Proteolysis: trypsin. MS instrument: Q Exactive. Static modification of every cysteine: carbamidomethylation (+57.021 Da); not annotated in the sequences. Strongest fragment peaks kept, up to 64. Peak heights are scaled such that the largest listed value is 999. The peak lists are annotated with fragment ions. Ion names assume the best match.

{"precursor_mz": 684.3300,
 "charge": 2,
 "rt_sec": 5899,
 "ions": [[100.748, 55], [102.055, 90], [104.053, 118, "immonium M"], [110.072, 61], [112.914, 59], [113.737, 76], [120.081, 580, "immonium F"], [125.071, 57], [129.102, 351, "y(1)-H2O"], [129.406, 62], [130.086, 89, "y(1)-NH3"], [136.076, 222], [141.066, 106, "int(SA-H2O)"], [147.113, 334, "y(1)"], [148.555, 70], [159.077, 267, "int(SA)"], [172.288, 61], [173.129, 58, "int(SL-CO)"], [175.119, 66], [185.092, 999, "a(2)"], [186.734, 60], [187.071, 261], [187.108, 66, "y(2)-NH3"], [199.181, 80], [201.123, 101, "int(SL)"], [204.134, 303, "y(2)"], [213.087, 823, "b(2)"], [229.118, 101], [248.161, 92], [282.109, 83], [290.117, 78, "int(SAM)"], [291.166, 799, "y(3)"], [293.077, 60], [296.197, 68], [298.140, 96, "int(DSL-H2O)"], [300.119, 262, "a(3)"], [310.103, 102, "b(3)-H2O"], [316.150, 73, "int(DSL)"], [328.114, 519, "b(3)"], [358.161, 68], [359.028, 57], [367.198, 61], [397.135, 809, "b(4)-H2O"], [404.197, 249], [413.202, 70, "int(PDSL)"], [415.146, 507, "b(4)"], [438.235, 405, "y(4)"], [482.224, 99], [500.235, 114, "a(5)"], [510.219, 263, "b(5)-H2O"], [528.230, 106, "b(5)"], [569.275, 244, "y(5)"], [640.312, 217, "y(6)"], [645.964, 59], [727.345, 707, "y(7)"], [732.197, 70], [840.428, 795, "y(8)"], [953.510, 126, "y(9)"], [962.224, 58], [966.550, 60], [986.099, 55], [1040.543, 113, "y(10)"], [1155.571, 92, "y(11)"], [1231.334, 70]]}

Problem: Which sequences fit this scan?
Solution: DPDSLLSAMFSGK - near certain, 99%

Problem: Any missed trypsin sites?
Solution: No missed cleavages.